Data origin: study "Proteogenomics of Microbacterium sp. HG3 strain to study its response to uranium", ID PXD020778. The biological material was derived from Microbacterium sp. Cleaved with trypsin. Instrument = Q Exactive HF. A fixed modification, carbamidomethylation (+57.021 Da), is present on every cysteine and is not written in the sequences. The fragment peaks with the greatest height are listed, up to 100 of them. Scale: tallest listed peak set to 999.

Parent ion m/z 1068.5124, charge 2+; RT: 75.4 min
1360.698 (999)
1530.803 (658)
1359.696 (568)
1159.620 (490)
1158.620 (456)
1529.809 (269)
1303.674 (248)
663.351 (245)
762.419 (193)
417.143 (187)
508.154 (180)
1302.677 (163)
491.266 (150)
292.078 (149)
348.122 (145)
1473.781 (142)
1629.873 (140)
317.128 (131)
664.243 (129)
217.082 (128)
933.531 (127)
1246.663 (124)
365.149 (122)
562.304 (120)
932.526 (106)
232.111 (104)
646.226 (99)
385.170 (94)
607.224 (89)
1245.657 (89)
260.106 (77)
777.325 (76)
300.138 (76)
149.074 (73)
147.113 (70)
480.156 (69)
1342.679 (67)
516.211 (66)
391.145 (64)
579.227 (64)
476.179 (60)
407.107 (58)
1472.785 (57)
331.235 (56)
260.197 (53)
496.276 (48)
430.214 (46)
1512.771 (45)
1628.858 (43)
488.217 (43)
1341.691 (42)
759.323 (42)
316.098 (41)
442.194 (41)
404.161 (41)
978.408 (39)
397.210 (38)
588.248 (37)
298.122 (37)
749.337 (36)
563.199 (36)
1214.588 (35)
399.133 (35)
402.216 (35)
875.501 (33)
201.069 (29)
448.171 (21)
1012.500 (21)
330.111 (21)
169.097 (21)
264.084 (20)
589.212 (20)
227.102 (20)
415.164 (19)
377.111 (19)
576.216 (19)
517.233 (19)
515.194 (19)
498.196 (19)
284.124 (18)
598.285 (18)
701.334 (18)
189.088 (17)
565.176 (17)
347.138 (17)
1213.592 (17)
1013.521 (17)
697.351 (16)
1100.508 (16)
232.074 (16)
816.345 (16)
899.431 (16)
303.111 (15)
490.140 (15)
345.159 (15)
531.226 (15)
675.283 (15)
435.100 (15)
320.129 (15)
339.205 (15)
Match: TDMCVGIGGSPEGIVTACAIK (99%)
PTMs: only the fixed ones
Bonds covered: 18 of 20
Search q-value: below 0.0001
Observed mass: 2135.010 Da
Residues the ladder does not order: T1-D2, P11-E12
What each peak is: y14 = 1359.696 | y11 M+1 = 1159.620 | y11 = 1158.620 | y16 = 1529.809 | y13 M+1 = 1303.674 | y6 = 663.351 | y7 = 762.419 | b4 = 508.154 | y13 = 1302.677 | y4 = 491.266 | int. MC = 292.078 | b3 = 348.122 | int. CVG = 317.128 | b6 = 664.243 | b2 = 217.082 | y12 M+1 = 1246.663 | y5 = 562.304 | y9 = 932.526 | int. CV-CO = 232.111 | b6-H2O = 646.226 | b5 = 607.224 | y12 = 1245.657 | int. CV = 260.106 | b7 = 777.325 | y1 = 147.113 | a4 = 480.156 | y14-NH3 = 1342.679 | int. MCV = 391.145 | a5 = 579.227 | int. DMC = 407.107 | y15 = 1472.785 | y3 = 331.235 | y2 = 260.197 | int. PEGIV = 496.276 | int. CVGI = 430.214 | y16-NH3 = 1512.771 | y17 = 1628.858 | y14-H2O = 1341.691 | b7-H2O = 759.323 | int. TACA = 404.161 | b10 = 978.408 | int. PEGI = 397.210 | a7 = 749.337 | y8 = 875.501 | int. MCVG = 448.171 | b3-H2O = 330.111 | int. MC-CO = 264.084 | b5-H2O = 589.212 | int. PE = 227.102 | int. PEG = 284.124 | a2 = 189.088 | int. AC = 232.074 | b8-H2O = 816.345 | int. ACA = 303.111 | b4-H2O = 490.140 | int. CAI = 345.159 | a3 = 320.129